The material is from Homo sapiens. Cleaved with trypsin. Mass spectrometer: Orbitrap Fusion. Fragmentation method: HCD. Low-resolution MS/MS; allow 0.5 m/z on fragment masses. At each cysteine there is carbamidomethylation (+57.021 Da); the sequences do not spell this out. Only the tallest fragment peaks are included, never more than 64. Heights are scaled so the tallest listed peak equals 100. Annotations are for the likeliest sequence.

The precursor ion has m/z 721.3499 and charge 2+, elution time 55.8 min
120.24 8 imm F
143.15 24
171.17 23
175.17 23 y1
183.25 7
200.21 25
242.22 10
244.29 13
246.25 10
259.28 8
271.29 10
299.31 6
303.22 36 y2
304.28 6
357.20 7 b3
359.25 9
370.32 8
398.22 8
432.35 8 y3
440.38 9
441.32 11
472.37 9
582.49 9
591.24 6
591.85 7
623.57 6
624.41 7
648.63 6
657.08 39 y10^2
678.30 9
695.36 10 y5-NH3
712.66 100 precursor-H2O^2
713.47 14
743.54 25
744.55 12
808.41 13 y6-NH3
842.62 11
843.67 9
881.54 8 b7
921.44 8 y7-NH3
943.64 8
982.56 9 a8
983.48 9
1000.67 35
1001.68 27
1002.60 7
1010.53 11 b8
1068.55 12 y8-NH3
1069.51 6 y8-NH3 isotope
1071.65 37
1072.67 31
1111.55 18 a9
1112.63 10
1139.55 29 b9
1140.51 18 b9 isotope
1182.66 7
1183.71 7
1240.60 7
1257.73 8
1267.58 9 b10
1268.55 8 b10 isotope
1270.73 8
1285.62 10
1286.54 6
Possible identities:
- ENLFILEEEQR, carrying a sodium ion in place of a proton (+21.982 Da) at an undetermined site	90%
Protein match: Formimidoyltransferase-cyclodeaminase (FTCD, O95954) | Protein's organism: Homo sapiens